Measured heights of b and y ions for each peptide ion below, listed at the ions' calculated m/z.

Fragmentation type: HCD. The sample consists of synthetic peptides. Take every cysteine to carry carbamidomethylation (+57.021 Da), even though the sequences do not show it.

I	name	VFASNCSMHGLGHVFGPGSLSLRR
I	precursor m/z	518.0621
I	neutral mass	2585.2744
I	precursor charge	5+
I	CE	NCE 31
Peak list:
954.5047  3% (y18^2); 845.4684  7% (y16^2); 780.7198  11% (y22^3); 776.9390  19% (y15^2); 757.0408  30% (y21^3); 728.0301  21% (y20^3);
691.8862  10% (y13^2); 690.0157  29% (y19^3); 663.3755  4% (y12^2); 636.6722  27% (y18^3); 607.6616  8% (y17^3); 594.8460  33% (y11^2);
563.9814  27% (y16^3); 545.3118  76% (y10^2); 518.2950  100% (y15^3); 471.7776  28% (y9^2); 461.5932  8% (y13^3); 443.2669  11% (y8^2);
442.5861  8% (y12^3); 405.2133  3% (b4); 318.1812  4% (b3); 247.1441  27% (b2); 175.1190  10% (y1)

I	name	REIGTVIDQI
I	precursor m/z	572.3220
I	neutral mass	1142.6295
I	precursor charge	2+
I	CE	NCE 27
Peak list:
1012.5422  30% (b9); 884.4836  57% (b8); 769.4567  89% (b7); 656.3726  100% (b6); 587.3399  2% (y5); 557.3042  18% (b5);
506.7747  3% (b9^2); 488.2715  3% (y4); 456.2565  3% (b4); 442.7455  7% (b8^2); 399.2350  5% (b3); 385.2320  9% (b7^2);
375.1874  10% (y3); 328.6899  4% (b6^2); 286.1510  4% (b2); 260.1605  12% (y2); 132.1019  10% (y1)

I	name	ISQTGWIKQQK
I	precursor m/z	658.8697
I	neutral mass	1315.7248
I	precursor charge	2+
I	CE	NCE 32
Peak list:
1203.6481  13% (y10); 1170.6266  4% (b10); 1116.6160  8% (y9); 1042.5680  6% (b9); 988.5574  61% (y8); 914.5094  2% (b8);
887.5098  57% (y7); 830.4883  20% (y6); 786.4145  5% (b7); 673.3304  10% (b6); 644.4090  38% (y5); 602.3276  100% (y10^2);
585.8170  3% (b10^2); 558.8116  23% (y9^2); 531.3250  53% (y4); 521.7877  1% (b9^2); 494.7823  15% (y8^2); 487.2511  3% (b5);
444.2585  3% (y7^2); 430.2296  11% (b4); 415.7478  1% (y6^2); 403.2299  22% (y3); 329.1819  7% (b3); 275.1714  13% (y2);
201.1234  15% (b2); 147.1128  18% (y1)

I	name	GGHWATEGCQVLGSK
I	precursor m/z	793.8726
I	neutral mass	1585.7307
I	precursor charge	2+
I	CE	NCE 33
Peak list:
1335.6361  30% (y12); 1296.5790  7% (b12); 1183.4949  11% (b11); 1149.5569  60% (y11); 1084.4265  10% (b10); 1078.5198  38% (y10);
977.4720  13% (y9); 956.3679  6% (b9); 848.4294  21% (y8); 791.4080  5% (y7); 765.3619  8% (y14^2); 739.3158  6% (b7);
736.8512  17% (y13^2); 631.3774  7% (y6); 610.2732  12% (b6); 592.2511  8% (b11^2); 542.7169  8% (b10^2); 509.2256  30% (b5);
503.3188  11% (y5); 438.1884  32% (b4); 404.2504  28% (y4); 291.1663  30% (y3); 252.1091  100% (b3); 234.1448  10% (y2);
147.1128  15% (y1)

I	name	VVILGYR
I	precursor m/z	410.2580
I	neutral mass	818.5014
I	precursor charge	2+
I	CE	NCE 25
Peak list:
720.4403  10% (y6); 621.3719  100% (y5); 508.2878  40% (y4); 425.3122  1% (b4); 395.2037  33% (y3); 360.7238  1% (y6^2);
338.1823  1% (y2); 312.2282  10% (b3); 311.1896  5% (y5^2); 254.6475  1% (y4^2); 199.1441  38% (b2); 175.1190  3% (y1)

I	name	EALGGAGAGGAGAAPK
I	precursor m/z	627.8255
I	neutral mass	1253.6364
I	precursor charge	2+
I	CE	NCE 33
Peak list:
1054.5640  17% (y14); 941.4799  91% (y13); 884.4584  38% (y12); 827.4370  26% (y11); 812.3897  2% (b11); 756.3999  93% (y10);
741.3526  2% (b10); 699.3784  27% (y9); 628.3413  82% (y8); 571.3198  17% (y7); 556.2725  4% (b7); 527.7856  12% (y14^2);
514.2984  6% (y6); 499.2511  6% (b6); 443.2613  13% (y5); 442.7329  3% (y12^2); 428.2140  7% (b5); 414.2221  4% (y11^2);
386.2398  4% (y4); 378.7036  2% (y10^2); 315.2027  28% (y3); 314.1711  7% (b3); 244.1656  52% (y2); 201.0870  100% (b2);
147.1128  11% (y1)

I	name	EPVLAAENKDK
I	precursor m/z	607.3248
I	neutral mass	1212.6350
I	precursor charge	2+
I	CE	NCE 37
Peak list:
1084.5997  1% (y10); 1067.5367  1% (b10); 987.5469  17% (y9); 952.5098  1% (b9); 888.4785  48% (y8); 824.4149  1% (b8);
775.3945  100% (y7); 704.3574  70% (y6); 633.3203  23% (y5); 581.3293  1% (b6); 542.8035  4% (y10^2); 510.2922  1% (b5);
504.2776  30% (y4); 494.2771  2% (y9^2); 444.7429  9% (y8^2); 439.2551  4% (b4); 390.2347  16% (y3); 388.2009  6% (y7^2);
352.6823  3% (y6^2); 326.1711  5% (b3); 262.1397  14% (y2); 227.1026  7% (b2); 147.1128  7% (y1)

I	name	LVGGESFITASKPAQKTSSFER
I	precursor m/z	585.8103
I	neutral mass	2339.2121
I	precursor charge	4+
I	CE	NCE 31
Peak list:
1150.5851  19% (y10); 1064.5371  3% (y20^2); 982.4952  2% (y8); 942.9943  14% (y17^2); 899.4783  20% (y16^2); 854.4366  4% (y7);
825.9441  51% (y15^2); 769.4021  100% (y14^2); 743.0500  6% (y21^3); 726.3417  13% (y6); 718.8782  29% (y13^2); 710.0272  45% (y20^3);
691.0200  5% (y19^3); 690.3457  3% (b7); 683.3597  19% (y12^2); 672.0129  3% (y18^3); 639.8437  9% (y11^2); 628.9987  11% (y17^3);
625.2940  7% (y5); 599.9880  7% (y16^3); 575.7962  23% (y10^2); 550.9651  3% (y15^3); 543.2773  2% (b6); 538.2620  4% (y4);
527.2698  2% (y9^2); 513.2705  5% (y14^3); 456.2453  1% (b5); 427.7220  2% (y7^2); 313.1506  1% (y5^2); 270.1812  2% (b3);
226.1186  2% (y3^2); 213.1598  30% (b2); 175.1190  6% (y1)

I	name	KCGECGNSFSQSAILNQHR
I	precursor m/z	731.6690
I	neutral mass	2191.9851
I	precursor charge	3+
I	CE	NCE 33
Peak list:
1153.6073  23% (y10); 1127.4244  18% (b10); 1066.5752  24% (y9); 1040.3925  17% (b9); 938.5167  78% (y8); 893.3240  32% (b8);
851.4846  46% (y7); 806.2920  10% (b7); 780.4475  60% (y6); 667.3634  100% (y5); 554.2794  55% (y4); 533.7913  9% (y9^2);
475.1969  11% (b4); 447.1656  19% (b8^2); 440.2365  20% (y3); 334.1854  15% (y5^2); 312.1779  12% (y2); 175.1190  38% (y1)